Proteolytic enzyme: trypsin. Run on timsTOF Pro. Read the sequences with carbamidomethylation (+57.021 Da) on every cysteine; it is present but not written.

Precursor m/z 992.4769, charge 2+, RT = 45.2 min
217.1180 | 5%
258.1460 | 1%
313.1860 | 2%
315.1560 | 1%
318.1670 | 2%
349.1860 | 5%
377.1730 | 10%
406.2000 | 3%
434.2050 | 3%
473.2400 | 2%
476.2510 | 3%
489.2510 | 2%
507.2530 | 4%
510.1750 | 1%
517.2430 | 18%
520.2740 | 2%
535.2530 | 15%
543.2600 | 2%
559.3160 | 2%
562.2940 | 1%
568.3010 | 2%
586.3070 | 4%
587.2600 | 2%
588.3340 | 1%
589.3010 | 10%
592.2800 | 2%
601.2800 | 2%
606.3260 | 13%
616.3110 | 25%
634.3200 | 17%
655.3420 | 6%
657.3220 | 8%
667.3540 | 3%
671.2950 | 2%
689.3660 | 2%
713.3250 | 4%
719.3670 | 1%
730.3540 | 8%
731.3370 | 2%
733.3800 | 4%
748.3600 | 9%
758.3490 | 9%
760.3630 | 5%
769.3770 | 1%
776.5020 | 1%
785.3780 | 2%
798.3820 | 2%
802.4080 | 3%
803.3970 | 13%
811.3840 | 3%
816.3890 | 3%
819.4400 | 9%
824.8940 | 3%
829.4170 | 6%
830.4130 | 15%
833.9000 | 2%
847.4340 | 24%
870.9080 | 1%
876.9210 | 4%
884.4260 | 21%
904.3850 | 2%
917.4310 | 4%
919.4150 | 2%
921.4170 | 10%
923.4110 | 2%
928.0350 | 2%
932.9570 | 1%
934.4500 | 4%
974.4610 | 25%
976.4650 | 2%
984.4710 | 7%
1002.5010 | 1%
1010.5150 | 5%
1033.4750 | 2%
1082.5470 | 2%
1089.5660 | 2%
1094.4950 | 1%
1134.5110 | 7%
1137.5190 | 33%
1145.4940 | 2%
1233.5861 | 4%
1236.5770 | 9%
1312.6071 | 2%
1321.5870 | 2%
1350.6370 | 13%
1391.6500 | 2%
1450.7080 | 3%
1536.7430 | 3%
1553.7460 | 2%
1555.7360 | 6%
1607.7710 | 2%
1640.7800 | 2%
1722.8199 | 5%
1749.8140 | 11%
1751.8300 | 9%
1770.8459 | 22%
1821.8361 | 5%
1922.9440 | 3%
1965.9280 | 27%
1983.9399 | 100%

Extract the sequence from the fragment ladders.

Precursor: m/z 992.4769; charge: 2+; neutral mass: 1982.939 Da.

y ions, from the C-terminus, starting at water plus a proton (19.018):
y2 217.1180: +198.1002 = maybe P + T; order not shown
y3 318.1670: +101.0490 = T
y5 568.3010: +250.1340 = maybe H + L/I; order not shown
y6 655.3420: +87.0410 = S
y7 802.4080: +147.0660 = F
y8 917.4310: +115.0230 = D
y9 974.4610: +57.0300 = G
y10 1137.5190: +163.0580 = Y
y11 1236.5770: +99.0580 = V
y12 1350.6370: +114.0600 = N
y? 1607.7710: +257.1340 = maybe A + W, or E + K, or R + T; order not shown
y? 1770.8459: +163.0749 = Y
What is left from the last y ion to MH+: 213.10 = maybe N + V; order not shown

Reading from the N-terminal end, the b series starts at a proton (1.007):
b? 434.2050: +433.1977 = an unassigned stretch
b? 535.2530: +101.0480 = T
b? 634.3200: +99.0670 = V
b? 748.3600: +114.0400 = N
b? 847.4340: +99.0740 = V

Joining the ladders at b 434.2050 and y 1607.7710: 57.02 = G

Reading, N- to C-terminus: (213.10 Da)YGTVNVYGDFS(250.1340 Da)T(198.1002 Da) (unresolved stretches are given as masses).

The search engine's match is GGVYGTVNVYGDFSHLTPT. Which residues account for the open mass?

213.10 = GGV (calculated 213.111)
250.1340 = HL (calculated 250.143)
198.1002 = PT (calculated 198.100)
Calculated mass 1982.937 Da; observed 1982.939 Da.

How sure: 99%
Fragment annotation:
217.1180: y2
258.1460: int. GTV
313.1860: int. VNV
318.1670: y3
434.2050: b5
476.2510: int. VNVY
517.2430: b6-H2O
535.2530: b6
568.3010: y5
606.3260: a7
616.3110: b7-H2O
634.3200: b7
655.3420: y6
730.3540: b8-H2O
731.3370: b8-NH3
748.3600: b8
802.4080: y7
819.4400: a9
824.8940: b16-H2O 2+
829.4170: b9-H2O
830.4130: b9-NH3
833.9000: b16 2+
847.4340: b9
876.9210: y16-H2O 2+
884.4260: b17 2+
917.4310: y8
932.9570: b18 2+
974.4610: y9
1137.5190: y10
1236.5770: y11
1312.6071: b13-NH3
1350.6370: y12
1607.7710: y15
1749.8140: b17-H2O
1770.8459: y16
1983.9399: precursor